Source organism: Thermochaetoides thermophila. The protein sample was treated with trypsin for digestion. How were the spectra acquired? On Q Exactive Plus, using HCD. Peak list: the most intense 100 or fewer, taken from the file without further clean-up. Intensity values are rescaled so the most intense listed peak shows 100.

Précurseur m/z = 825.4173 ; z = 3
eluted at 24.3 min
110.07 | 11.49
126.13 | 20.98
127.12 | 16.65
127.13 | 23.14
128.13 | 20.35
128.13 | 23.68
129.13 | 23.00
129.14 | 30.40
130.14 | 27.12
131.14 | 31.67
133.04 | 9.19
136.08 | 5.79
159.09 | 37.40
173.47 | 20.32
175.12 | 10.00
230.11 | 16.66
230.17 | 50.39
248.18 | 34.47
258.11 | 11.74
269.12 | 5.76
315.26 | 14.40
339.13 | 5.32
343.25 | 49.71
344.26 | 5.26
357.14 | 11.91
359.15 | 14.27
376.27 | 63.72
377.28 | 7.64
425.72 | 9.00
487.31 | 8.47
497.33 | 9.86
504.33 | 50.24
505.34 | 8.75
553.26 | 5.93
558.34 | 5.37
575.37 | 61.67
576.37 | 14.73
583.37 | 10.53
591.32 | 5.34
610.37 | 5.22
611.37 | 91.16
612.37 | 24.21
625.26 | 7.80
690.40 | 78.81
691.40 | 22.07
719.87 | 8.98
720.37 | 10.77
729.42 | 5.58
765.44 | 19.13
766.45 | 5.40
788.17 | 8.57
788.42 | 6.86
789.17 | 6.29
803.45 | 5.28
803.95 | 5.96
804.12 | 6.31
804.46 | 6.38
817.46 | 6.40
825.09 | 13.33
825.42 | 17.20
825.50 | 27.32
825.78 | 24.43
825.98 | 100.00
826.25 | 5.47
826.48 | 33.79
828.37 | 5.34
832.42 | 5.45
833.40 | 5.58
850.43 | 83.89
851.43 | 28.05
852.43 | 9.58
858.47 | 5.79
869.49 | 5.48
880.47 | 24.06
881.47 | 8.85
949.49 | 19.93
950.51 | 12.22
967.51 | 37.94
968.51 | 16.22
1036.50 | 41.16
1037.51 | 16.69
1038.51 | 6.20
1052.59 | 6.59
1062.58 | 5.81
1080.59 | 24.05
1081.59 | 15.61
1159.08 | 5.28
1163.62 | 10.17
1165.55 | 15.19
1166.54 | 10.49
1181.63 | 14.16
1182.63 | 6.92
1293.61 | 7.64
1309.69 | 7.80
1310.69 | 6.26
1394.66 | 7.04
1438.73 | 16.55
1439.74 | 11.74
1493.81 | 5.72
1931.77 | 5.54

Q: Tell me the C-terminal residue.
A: Lysine [K].

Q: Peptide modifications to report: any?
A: Yes, a TMT 6/10/11-plex tag on the N-terminus, deamidation on N7, carbamidomethylation on C14 and a TMT 6/10/11-plex tag on K18.

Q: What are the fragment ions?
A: 376.27 = y1 | 504.33 = y2 | 575.37 = y3 | 690.40 = y4 | 850.43 = y5 | 425.72 = y5^2 | 1036.50 = y6 | 1165.55 = y7 | 1293.61 = y8 | 1394.66 = y9 | 343.25 = b1 | 497.33 = b3 | 611.37 = b4 | 765.44 = b6 | 880.47 = b7 | 967.51 = b8 | 1080.59 = b9 | 1181.63 = b10 | 1309.69 = b11 | 1438.73 = b12 | 487.31 = y2-NH3 | 558.34 = y3-NH3 | 832.42 = y5-H2O | 833.40 = y5-NH3 | 949.49 = b8-H2O | 1062.58 = b9-H2O | 1163.62 = b10-H2O | 315.26 = a1 | 583.37 = a4 | 1052.59 = a9 | 230.11 = internal TQ | 258.11 = internal QE | 269.12 = internal PGN | 357.14 = internal PGN[Deamidated]S | 359.15 = internal TQE | 133.04 = immonium C(cam) | 159.09 = immonium W | 230.17 = tag ion | 126.13 = reporter ion | 127.12 = reporter ion | 127.13 = reporter ion | 128.13 = reporter ion | 128.13 = reporter ion | 129.13 = reporter ion | 129.14 = reporter ion | 130.14 = reporter ion | 131.14 = reporter ion | 344.26 = b1 13C | 377.28 = y1 13C | 505.34 = y2 13C | 576.37 = y3 13C | 612.37 = b4 13C | 691.40 = y4 13C | 766.45 = b6 13C | 851.43 = y5 13C | 852.43 = y5 13C2 | 881.47 = b7 13C | 968.51 = b8 13C | 1037.51 = y6 13C | 1038.51 = y6 13C2 | 1081.59 = b9 13C | 1166.54 = y7 13C | 1182.63 = b10 13C | 1310.69 = b11 13C | 1439.74 = b12 13C

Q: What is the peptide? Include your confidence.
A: [TMT6plex]-IPGNPGN[Deamidated]SITQEWC[Carbamidomethyl]DAQK[TMT6plex], confident

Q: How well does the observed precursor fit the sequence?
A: We calculate m/z 825.4177, so the error is -0.5 ppm.

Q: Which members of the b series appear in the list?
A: b1, b3, b4, b6, b7, b8, b9, b10, b11 and b12.

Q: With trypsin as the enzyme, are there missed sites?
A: Count: 0.